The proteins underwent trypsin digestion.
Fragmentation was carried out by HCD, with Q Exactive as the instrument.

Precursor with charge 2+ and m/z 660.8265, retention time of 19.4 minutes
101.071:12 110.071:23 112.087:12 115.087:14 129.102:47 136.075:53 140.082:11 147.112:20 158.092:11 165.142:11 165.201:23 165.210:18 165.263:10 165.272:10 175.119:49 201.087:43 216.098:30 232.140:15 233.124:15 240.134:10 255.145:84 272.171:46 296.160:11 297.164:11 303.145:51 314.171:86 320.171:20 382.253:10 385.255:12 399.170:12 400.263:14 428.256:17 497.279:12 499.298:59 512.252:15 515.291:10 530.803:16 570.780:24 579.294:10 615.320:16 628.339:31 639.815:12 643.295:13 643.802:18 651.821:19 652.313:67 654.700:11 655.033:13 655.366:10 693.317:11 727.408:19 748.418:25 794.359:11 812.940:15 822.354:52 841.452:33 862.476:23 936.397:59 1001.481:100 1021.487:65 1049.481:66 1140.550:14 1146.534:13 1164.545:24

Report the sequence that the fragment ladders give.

The precursor sits at m/z 660.8265 with charge 2+, so the neutral mass is 1319.638 Da.

y series read C-terminus first; origin at water plus a proton (19.018):
y1 175.119: +156.101 = R
y2 272.171: +97.052 = P
y3 385.255: +113.084 = L/I
y4 499.298: +114.043 = N
y5 628.339: +129.041 = E
y6 727.408: +99.069 = V
y7 841.452: +114.044 = N
y8 1001.481: +160.029 = C(+57.02)
Last y -> MH+ (whole peptide): 319.16 = a gap (could be R + Y, in either order)

Take a proton (1.007) as the start and read the b series from the N-terminus:
b2 320.171: +319.164 = a gap (could be R + Y, in either order)
b(n) 693.317: +373.146 = a gap (residues unknown)
b(n) 822.354: +129.037 = E
b(n) 936.397: +114.043 = N
b(n) 1049.481: +113.084 = L/I
b(n) 1146.534: +97.053 = P
MH+ less water exceeds the last b ion by 156.10, corresponding to R

That gives (319.164 Da)C[Carbamidomethyl]NVENLPR; these steps do not settle the rest. Leu and Ile weigh the same, so both are written L.

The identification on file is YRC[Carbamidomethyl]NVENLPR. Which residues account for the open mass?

319.164 = YR (calculated 319.164)
The whole peptide comes to 1319.640 Da, against 1319.638 measured.

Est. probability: 0.99
Annotated peaks:
175.119	y1
272.171	y2
385.255	y3
499.298	y4
628.339	y5
727.408	y6
841.452	y7
1001.481	y8
579.294	y9^2
320.171	b2
693.317	b5
822.354	b6
936.397	b7
1049.481	b8
1146.534	b9
158.092	y1-NH3
255.145	y2-NH3
1140.550	y9-NH3
570.780	y9-NH3^2
303.145	b2-NH3
794.359	a6
1021.487	a8
651.821	precursor-H2O^2
652.313	precursor-NH3^2
112.087	R-NH3 immonium
136.075	Y immonium